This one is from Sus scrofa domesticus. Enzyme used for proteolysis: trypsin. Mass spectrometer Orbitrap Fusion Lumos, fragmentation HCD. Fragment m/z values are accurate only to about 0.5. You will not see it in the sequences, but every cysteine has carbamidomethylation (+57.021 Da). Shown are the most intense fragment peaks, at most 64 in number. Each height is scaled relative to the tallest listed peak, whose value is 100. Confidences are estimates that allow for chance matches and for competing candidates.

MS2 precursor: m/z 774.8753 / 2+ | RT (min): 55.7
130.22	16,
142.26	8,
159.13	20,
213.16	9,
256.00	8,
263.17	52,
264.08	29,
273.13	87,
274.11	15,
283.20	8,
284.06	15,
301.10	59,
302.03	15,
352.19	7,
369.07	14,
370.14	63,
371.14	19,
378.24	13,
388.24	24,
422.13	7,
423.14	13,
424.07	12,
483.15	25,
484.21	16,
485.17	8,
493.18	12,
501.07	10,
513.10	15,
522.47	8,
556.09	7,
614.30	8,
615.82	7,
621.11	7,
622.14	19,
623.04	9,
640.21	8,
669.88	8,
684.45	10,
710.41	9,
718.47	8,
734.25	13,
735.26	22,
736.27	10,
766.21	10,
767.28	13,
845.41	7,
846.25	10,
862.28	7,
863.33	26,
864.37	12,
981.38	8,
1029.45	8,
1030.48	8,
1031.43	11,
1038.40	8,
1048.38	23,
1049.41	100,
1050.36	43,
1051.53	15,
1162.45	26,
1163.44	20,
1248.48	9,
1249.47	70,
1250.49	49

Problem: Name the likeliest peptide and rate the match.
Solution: NWSIWQIQDSSGK
Probability: 0.99

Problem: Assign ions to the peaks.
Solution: {"273.13": "a2", "370.14": "b3-H2O", "301.10": "b2", "483.15": "b4-H2O", "388.24": "b3", "1048.38": "y9", "159.13": "imm. W", "284.06": "b2-NH3", "734.25": "y7", "378.24": "y4", "493.18": "y5", "1031.43": "y9-NH3", "501.07": "b4", "1248.48": "y11", "1038.40": "b8-H2O", "283.20": "b2-H2O", "621.11": "y6", "862.28": "y8", "615.82": "y11-H2O++", "845.41": "y8-NH3"}

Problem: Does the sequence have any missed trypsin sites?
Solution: Zero missed sites.